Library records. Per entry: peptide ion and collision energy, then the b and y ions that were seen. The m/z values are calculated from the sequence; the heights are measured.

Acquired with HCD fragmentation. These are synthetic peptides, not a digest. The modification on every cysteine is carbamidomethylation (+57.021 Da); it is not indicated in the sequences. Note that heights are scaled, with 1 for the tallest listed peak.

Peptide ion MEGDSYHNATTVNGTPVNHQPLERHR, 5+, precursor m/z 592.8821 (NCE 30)
productMz 175.119; i 0.07; assignment y1
productMz 261.090; i 0.13; assignment b2
productMz 312.178; i 0.02; assignment y2
productMz 461.585; i 0.27; assignment y11+++
productMz 468.279; i 0.03; assignment y3
productMz 495.267; i 0.01; assignment y12+++
productMz 503.190; i 0.02; assignment b9++
productMz 536.792; i 0.05; assignment y8++
productMz 552.289; i 0.02; assignment y14+++
productMz 585.312; i 0.02; assignment y15+++
productMz 593.813; i 0.30; assignment y9++
productMz 604.238; i 0.02; assignment b11++
productMz 643.347; i 0.08; assignment y10++
productMz 691.874; i 1.00; assignment y11++
productMz 770.908; i 0.15; assignment y13++
productMz 807.458; i 0.02; assignment y6
productMz 827.930; i 0.23; assignment y14++
productMz 877.464; i 0.03; assignment y15++
productMz 927.988; i 0.02; assignment y16++

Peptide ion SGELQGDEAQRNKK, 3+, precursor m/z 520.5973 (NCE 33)
productMz 145.061; i 0.54; assignment b2
productMz 147.113; i 0.19; assignment y1
productMz 274.103; i 0.78; assignment b3
productMz 275.208; i 0.04; assignment y2
productMz 372.727; i 0.06; assignment y6++
productMz 387.187; i 0.11; assignment b4
productMz 389.251; i 0.02; assignment y3
productMz 437.249; i 0.16; assignment y7++
productMz 494.762; i 0.06; assignment y8++
productMz 523.273; i 1.00; assignment y9++
productMz 545.352; i 0.03; assignment y4
productMz 587.302; i 0.74; assignment y10++
productMz 643.844; i 0.90; assignment y11++
productMz 708.365; i 0.28; assignment y12++
productMz 736.876; i 0.23; assignment y13++
productMz 744.448; i 0.06; assignment y6
productMz 873.490; i 0.06; assignment y7
productMz 988.517; i 0.02; assignment y8
productMz 1045.538; i 0.11; assignment y9

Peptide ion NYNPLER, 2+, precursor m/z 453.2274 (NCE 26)
productMz 175.119; i 0.12; assignment y1
productMz 257.653; i 0.09; assignment y4++
productMz 278.114; i 0.43; assignment b2
productMz 304.162; i 0.06; assignment y2
productMz 314.674; i 0.03; assignment y5++
productMz 392.156; i 0.10; assignment b3
productMz 396.206; i 0.02; assignment y6++
productMz 417.246; i 0.03; assignment y3
productMz 514.298; i 1.00; assignment y4
productMz 628.341; i 0.85; assignment y5
productMz 791.405; i 0.04; assignment y6

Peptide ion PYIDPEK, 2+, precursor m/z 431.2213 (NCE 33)
productMz 147.113; i 0.39; assignment y1
productMz 261.123; i 0.38; assignment b2
productMz 276.155; i 0.11; assignment y2
productMz 373.208; i 1.00; assignment y3
productMz 374.207; i 0.16; assignment b3
productMz 488.235; i 0.13; assignment y4
productMz 489.234; i 0.25; assignment b4
productMz 601.319; i 0.15; assignment y5
productMz 764.383; i 0.25; assignment y6

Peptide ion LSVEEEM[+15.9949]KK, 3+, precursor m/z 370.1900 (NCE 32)
productMz 147.113; i 0.20; assignment y1
productMz 201.123; i 0.52; assignment b2
productMz 211.625; i 0.02; assignment y3++
productMz 275.208; i 0.27; assignment y2
productMz 340.668; i 0.02; assignment y5++
productMz 405.189; i 0.17; assignment y6++
productMz 422.243; i 0.25; assignment y3
productMz 454.723; i 0.16; assignment y7++
productMz 498.239; i 0.14; assignment y8++
productMz 551.286; i 0.26; assignment y4
productMz 680.328; i 0.47; assignment y5
productMz 809.371; i 1.00; assignment y6
productMz 908.439; i 0.02; assignment y7

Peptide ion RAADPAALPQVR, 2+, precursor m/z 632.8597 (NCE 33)
productMz 175.119; i 0.09; assignment y1
productMz 414.210; i 0.99; assignment b4
productMz 499.299; i 0.04; assignment y4
productMz 653.337; i 0.05; assignment b7
productMz 766.421; i 0.11; assignment b8
productMz 851.510; i 1.00; assignment y8
productMz 991.532; i 0.03; assignment b10
productMz 1090.600; i 0.02; assignment b11
productMz 1108.611; i 0.04; assignment y11

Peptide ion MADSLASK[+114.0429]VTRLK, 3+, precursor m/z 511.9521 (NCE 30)
productMz 147.113; i 0.08; assignment y1
productMz 203.085; i 0.13; assignment b2
productMz 260.197; i 0.05; assignment y2
productMz 318.112; i 0.03; assignment b3
productMz 405.144; i 0.01; assignment b4
productMz 416.298; i 0.03; assignment y3
productMz 429.780; i 0.02; assignment y6++
productMz 473.296; i 0.10; assignment y7++
productMz 508.814; i 0.17; assignment y8++
productMz 517.346; i 0.09; assignment y4
productMz 565.356; i 0.11; assignment y9++
productMz 608.872; i 0.24; assignment y10++
productMz 616.414; i 0.11; assignment y5
productMz 666.386; i 0.82; assignment y11++
productMz 694.372; i 0.02; assignment b12++
productMz 701.904; i 1.00; assignment y12++
productMz 858.552; i 0.05; assignment y6
productMz 945.584; i 0.12; assignment y7
productMz 1016.621; i 0.10; assignment y8

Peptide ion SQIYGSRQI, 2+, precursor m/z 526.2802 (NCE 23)
productMz 216.098; i 1.00; assignment b2
productMz 260.160; i 0.02; assignment y2
productMz 329.182; i 0.40; assignment b3
productMz 416.262; i 0.02; assignment y3
productMz 418.735; i 0.06; assignment y7++
productMz 460.733; i 0.05; assignment b8++
productMz 482.764; i 0.02; assignment y8++
productMz 492.245; i 0.07; assignment b4
productMz 503.294; i 0.06; assignment y4
productMz 560.315; i 0.42; assignment y5
productMz 723.378; i 0.89; assignment y6
productMz 792.400; i 0.04; assignment b7
productMz 836.462; i 0.69; assignment y7
productMz 920.458; i 0.02; assignment b8

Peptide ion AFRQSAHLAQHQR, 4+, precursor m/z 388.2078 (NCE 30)
productMz 175.119; i 0.43; assignment y1
productMz 220.622; i 0.34; assignment y3++
productMz 284.651; i 0.05; assignment y4++
productMz 297.163; i 0.52; assignment y7+++
productMz 303.178; i 1.00; assignment y2
productMz 320.170; i 0.26; assignment y5++
productMz 375.214; i 0.16; assignment b3
productMz 376.712; i 0.50; assignment y6++
productMz 399.704; i 0.64; assignment b7++
productMz 440.236; i 0.60; assignment y3
productMz 444.573; i 0.15; assignment y11+++
productMz 445.241; i 0.47; assignment y7++
productMz 456.246; i 0.38; assignment b8++
productMz 491.764; i 0.30; assignment b9++
productMz 493.596; i 0.48; assignment y12+++
productMz 503.272; i 0.07; assignment b4
productMz 555.794; i 0.17; assignment b10++
productMz 568.295; i 0.42; assignment y4
productMz 590.305; i 0.36; assignment b5
productMz 639.332; i 0.88; assignment y5
productMz 661.342; i 0.49; assignment b6
productMz 752.416; i 0.41; assignment y6
productMz 798.401; i 0.19; assignment b7

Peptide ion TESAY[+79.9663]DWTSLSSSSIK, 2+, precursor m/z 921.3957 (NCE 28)
productMz 147.113; i 0.22; assignment y1
productMz 231.098; i 0.45; assignment b2
productMz 260.197; i 0.12; assignment y2
productMz 318.130; i 0.32; assignment b3
productMz 389.167; i 0.09; assignment b4
productMz 434.261; i 0.07; assignment y4
productMz 521.293; i 0.20; assignment y5
productMz 608.325; i 0.67; assignment y6
productMz 632.196; i 0.10; assignment b5
productMz 721.409; i 0.30; assignment y7
productMz 806.351; i 0.10; assignment y14++
productMz 808.441; i 0.72; assignment y8
productMz 909.489; i 1.00; assignment y9
productMz 1095.568; i 0.68; assignment y10
productMz 1210.595; i 0.60; assignment y11
productMz 1453.625; i 0.39; assignment y12
productMz 1524.662; i 0.11; assignment y13
productMz 1611.694; i 0.31; assignment y14

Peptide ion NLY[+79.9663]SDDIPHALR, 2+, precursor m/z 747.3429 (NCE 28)
productMz 175.119; i 0.12; assignment y1
productMz 228.134; i 0.22; assignment b2
productMz 288.203; i 0.04; assignment y2
productMz 359.240; i 0.08; assignment y3
productMz 471.164; i 0.14; assignment b3
productMz 496.299; i 0.03; assignment y4
productMz 593.352; i 1.00; assignment y5
productMz 633.779; i 0.14; assignment y10++
productMz 690.321; i 0.12; assignment y11++
productMz 706.436; i 0.20; assignment y6
productMz 788.250; i 0.15; assignment b6
productMz 821.463; i 0.12; assignment y7
productMz 901.334; i 0.03; assignment b7
productMz 936.490; i 0.09; assignment y8
productMz 1023.522; i 0.37; assignment y9
productMz 1266.551; i 0.46; assignment y10

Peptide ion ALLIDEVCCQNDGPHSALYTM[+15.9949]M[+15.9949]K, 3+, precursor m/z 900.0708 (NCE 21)
productMz 185.128; i 0.29; assignment b2
productMz 298.213; i 0.72; assignment b3
productMz 411.297; i 0.20; assignment b4
productMz 526.324; i 0.08; assignment b5
productMz 634.294; i 0.19; assignment y11++
productMz 655.366; i 0.15; assignment b6
productMz 705.295; i 0.06; assignment y5
productMz 748.829; i 0.09; assignment y13++
productMz 754.435; i 0.19; assignment b7
productMz 812.858; i 0.11; assignment y14++
productMz 818.379; i 0.05; assignment y6
productMz 892.874; i 0.25; assignment y15++
productMz 914.465; i 0.08; assignment b8
productMz 972.889; i 0.87; assignment y16++
productMz 1022.423; i 0.39; assignment y17++
productMz 1086.944; i 0.34; assignment y18++
productMz 1144.458; i 1.00; assignment y19++
productMz 1201.000; i 0.45; assignment y20++
productMz 1257.542; i 0.13; assignment y21++
productMz 1431.624; i 0.05; assignment b12

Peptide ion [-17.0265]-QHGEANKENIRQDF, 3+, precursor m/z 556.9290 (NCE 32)
productMz 166.086; i 0.16; assignment y1
productMz 249.098; i 1.00; assignment b2
productMz 281.113; i 0.05; assignment y2
productMz 306.120; i 0.25; assignment b3
productMz 374.672; i 0.03; assignment b7++
productMz 409.172; i 0.03; assignment y3
productMz 435.162; i 0.37; assignment b4
productMz 439.194; i 0.14; assignment b8++
productMz 496.215; i 0.19; assignment b9++
productMz 506.199; i 0.25; assignment b5
productMz 525.272; i 0.13; assignment y8++
productMz 552.757; i 0.02; assignment b10++
productMz 565.273; i 0.29; assignment y4
productMz 582.294; i 0.10; assignment y9++
productMz 617.812; i 0.20; assignment y10++
productMz 620.242; i 0.23; assignment b6
productMz 630.808; i 0.05; assignment b11++
productMz 678.357; i 0.19; assignment y5
productMz 682.334; i 0.09; assignment y11++
productMz 694.837; i 0.02; assignment b12++
productMz 710.844; i 0.74; assignment y12++
productMz 748.337; i 0.05; assignment b7
productMz 752.350; i 0.11; assignment b13++
productMz 792.400; i 0.59; assignment y6
productMz 877.380; i 0.02; assignment b8
productMz 921.442; i 0.40; assignment y7
productMz 991.423; i 0.02; assignment b9
productMz 1049.537; i 0.04; assignment y8
productMz 1163.580; i 0.02; assignment y9